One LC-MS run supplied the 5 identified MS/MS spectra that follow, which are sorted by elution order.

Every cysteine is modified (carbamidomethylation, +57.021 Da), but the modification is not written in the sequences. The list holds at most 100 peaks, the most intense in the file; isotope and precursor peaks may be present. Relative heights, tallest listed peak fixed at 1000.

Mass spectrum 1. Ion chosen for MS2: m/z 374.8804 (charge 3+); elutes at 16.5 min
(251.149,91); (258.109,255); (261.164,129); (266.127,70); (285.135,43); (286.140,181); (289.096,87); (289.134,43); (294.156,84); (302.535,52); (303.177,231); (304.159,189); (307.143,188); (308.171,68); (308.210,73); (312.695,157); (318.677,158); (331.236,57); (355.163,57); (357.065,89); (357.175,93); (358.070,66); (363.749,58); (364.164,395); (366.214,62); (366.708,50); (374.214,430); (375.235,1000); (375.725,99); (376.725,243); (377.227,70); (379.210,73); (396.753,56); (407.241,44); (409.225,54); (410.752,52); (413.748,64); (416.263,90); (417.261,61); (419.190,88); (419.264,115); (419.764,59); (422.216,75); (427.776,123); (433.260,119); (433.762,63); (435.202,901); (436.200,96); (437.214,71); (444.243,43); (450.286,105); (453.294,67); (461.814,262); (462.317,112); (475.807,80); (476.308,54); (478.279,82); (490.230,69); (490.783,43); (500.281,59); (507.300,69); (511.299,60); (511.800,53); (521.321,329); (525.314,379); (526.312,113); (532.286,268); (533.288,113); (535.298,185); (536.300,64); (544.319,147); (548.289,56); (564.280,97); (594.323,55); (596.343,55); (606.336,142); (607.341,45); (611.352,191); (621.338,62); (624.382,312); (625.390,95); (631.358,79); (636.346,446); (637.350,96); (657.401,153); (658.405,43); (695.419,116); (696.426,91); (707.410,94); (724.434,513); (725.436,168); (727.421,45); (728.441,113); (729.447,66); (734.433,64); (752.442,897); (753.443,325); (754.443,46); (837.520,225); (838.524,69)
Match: AADIGAVGHLAK [99%]
Molecular formula: C49H83N15O15
Cleavages seen: 7 of 11
Interpreted peaks:
258.109 → b3
286.140 → internal DIG
294.156 → internal VGH
308.171 → internal GHL
312.695 → y6^2
331.236 → y3
357.175 → internal ADIG
376.725 → y8^2
377.227 → y8^2 iso1
379.210 → internal GHLA
407.241 → internal VGHL
433.260 → y9^2
433.762 → y9^2 iso1
444.243 → b10-H2O^2
490.783 → y10^2
525.314 → y5
624.382 → y6
625.390 → y6 iso1
695.419 → y7
696.426 → y7 iso1
752.442 → y8
753.443 → y8 iso1
754.443 → y8 iso2

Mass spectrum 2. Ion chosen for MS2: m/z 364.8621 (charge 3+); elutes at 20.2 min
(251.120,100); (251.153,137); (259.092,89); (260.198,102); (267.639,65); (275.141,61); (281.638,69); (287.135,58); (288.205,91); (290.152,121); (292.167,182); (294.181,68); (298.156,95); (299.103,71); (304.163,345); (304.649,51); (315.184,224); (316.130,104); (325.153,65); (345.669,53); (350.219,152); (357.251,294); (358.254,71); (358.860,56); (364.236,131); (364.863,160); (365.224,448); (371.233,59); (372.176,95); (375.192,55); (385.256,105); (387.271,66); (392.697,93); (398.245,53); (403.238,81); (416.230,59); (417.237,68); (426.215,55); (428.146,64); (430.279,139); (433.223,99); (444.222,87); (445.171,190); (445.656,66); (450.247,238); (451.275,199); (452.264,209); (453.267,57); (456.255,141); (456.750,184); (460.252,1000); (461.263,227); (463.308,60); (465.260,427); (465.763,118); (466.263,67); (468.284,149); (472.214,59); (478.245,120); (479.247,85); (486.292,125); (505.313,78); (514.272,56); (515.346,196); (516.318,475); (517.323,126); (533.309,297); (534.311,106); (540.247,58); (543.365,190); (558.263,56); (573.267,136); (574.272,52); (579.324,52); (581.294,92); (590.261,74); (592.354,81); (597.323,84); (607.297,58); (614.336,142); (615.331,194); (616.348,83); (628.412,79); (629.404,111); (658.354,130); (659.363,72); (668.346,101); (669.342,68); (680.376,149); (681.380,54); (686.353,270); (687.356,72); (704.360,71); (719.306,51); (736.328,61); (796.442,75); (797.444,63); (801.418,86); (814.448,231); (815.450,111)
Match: YKWEEIKP [98%]
Molecular formula: C53H77N11O14
Cleavages seen: 5 of 7
Interpreted peaks:
275.141 → b2-NH3
292.167 → b2
357.251 → y3
358.254 → y3 iso1
358.860 → p-H2O^3
364.863 → p^3
371.233 → internal EIK
372.176 → internal EEI
392.697 → y6-NH3^2
426.215 → internal KWE-H2O
444.222 → internal KWE
445.171 → internal WEE
450.247 → a3
456.255 → y7-H2O^2
456.750 → y7-NH3^2
465.260 → y7^2
465.763 → y7^2 iso1
466.263 → y7^2 iso2
468.284 → y4-H2O
478.245 → b3
486.292 → y4
573.267 → internal KWEE
574.272 → internal KWEE iso1
590.261 → b4-NH3
597.323 → y5-H2O
607.297 → b4
615.331 → y5
719.306 → b5-NH3
736.328 → b5
801.418 → y6

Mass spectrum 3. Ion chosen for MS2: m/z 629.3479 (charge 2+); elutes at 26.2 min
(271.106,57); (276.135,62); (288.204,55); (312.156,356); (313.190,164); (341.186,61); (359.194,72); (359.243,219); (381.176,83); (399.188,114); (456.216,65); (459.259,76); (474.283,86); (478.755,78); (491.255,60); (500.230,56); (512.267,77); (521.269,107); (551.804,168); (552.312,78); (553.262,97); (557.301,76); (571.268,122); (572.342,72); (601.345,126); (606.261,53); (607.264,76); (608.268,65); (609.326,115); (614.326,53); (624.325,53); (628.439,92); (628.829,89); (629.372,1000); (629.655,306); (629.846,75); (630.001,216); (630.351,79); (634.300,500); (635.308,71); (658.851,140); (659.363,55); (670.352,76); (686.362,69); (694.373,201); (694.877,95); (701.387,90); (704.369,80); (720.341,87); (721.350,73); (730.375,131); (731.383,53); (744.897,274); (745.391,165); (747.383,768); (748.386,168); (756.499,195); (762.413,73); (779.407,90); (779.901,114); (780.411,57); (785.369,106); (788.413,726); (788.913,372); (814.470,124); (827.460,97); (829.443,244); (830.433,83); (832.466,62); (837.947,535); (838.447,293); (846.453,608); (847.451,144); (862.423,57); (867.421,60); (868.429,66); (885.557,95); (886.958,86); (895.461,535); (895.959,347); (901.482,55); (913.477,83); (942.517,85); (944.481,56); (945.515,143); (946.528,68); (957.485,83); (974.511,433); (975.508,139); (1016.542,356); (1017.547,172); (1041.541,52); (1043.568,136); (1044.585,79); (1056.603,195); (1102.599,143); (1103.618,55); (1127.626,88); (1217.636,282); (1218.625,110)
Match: LQAMLELGASKP [90%]
Molecular formula: C55H96N14O17S
Cleavages seen: 6 of 11
Interpreted peaks:
313.190 → b3
459.259 → y5
572.342 → y6
686.362 → b6
701.387 → y7
814.470 → y8
945.515 → y9
1016.542 → y10
1017.547 → y10 iso1

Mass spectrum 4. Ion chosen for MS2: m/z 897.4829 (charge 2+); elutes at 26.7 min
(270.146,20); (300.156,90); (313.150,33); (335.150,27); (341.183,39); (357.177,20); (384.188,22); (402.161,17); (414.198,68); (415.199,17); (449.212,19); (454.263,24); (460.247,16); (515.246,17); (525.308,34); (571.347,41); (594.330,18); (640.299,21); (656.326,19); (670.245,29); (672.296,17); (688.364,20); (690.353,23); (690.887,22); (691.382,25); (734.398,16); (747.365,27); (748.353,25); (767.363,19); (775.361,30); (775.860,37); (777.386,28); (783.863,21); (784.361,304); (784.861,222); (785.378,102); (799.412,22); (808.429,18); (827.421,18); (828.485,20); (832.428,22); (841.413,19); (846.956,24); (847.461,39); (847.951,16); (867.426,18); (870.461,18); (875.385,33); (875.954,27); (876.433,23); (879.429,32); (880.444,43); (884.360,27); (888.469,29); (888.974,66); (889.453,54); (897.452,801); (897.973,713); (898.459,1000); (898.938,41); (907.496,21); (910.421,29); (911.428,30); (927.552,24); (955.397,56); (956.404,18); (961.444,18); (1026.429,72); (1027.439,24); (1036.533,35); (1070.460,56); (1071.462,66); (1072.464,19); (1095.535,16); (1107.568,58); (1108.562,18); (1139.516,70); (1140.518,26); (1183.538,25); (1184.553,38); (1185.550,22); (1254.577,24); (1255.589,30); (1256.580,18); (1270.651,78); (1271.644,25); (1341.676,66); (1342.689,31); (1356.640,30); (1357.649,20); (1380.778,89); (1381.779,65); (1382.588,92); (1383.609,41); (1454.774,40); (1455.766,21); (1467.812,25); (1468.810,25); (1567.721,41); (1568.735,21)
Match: TPQSPEGGIVEKPGTIAL [85%]
Molecular formula: C79H132N20O27
Cleavages seen: 8 of 17
Interpreted peaks:
414.198 → b4
415.199 → b4 iso1
571.347 → y6
640.299 → b6
690.887 → y14^2
734.398 → y15^2
828.485 → y8
846.956 → y17^2
847.461 → y17^2 iso1
867.426 → b9
888.469 → p-H2O^2
888.974 → p-NH3^2
927.552 → y9
1095.535 → b11
1380.778 → y14
1381.779 → y14 iso1
1467.812 → y15
1468.810 → y15 iso1

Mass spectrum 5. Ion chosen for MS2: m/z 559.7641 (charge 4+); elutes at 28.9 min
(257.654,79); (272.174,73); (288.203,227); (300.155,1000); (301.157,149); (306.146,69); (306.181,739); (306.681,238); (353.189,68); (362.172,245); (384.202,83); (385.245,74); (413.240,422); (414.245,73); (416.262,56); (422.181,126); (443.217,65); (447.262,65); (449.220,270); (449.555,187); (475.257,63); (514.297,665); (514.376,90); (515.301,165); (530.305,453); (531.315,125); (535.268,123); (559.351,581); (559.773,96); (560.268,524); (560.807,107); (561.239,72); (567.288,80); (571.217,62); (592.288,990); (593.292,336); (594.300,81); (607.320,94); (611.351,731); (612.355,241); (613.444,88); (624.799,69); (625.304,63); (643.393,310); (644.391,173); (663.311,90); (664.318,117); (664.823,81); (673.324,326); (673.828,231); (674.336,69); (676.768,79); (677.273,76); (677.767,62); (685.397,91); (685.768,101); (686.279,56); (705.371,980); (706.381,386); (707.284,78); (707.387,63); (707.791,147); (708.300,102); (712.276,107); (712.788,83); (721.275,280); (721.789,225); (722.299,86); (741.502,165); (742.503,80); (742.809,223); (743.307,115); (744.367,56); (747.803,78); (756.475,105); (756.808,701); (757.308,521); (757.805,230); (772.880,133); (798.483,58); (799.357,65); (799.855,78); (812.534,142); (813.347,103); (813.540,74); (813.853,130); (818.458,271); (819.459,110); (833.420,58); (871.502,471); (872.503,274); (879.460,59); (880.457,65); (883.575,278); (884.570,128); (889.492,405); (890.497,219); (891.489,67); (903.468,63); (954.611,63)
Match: FVHFDSSAPDAASAALPPELR plus a calcium ion in place of two protons (+37.947 Da), site not determined [90%]
Interpreted peaks:
257.654 → y4^2
288.203 → y2
306.181 → y5^2
306.681 → y5^2 iso1
384.202 → b3
514.297 → y4
515.301 → y4 iso1
571.217 → b10^2
611.351 → y5
612.355 → y5 iso1
624.799 → y12^2
625.304 → y12^2 iso1
664.318 → y13-H2O^2
664.823 → y13-H2O^2 iso1
673.324 → y13^2
673.828 → y13^2 iso1
674.336 → y13^2 iso2
676.768 → b13-H2O^2
677.273 → b13-H2O^2 iso1
685.768 → b13^2
712.276 → b14-H2O^2
721.275 → b14^2
747.803 → b15-H2O^2
756.808 → b15^2
757.308 → b15^2 iso1
757.805 → b15^2 iso2
813.347 → b16^2
813.853 → b16^2 iso1

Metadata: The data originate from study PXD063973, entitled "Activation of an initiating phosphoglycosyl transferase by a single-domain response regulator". The sample material stems from Myxococcus xanthus DK 1622. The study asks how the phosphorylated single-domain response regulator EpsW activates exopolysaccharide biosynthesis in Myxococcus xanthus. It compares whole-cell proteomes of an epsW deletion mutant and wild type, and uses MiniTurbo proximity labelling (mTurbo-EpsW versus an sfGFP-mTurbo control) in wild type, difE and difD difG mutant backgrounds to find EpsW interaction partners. Experimental condition: strain: DK1622 background; material: cells. The proteins had been digested by trypsin. Acquisition: HCD on Orbitrap Exploris 480.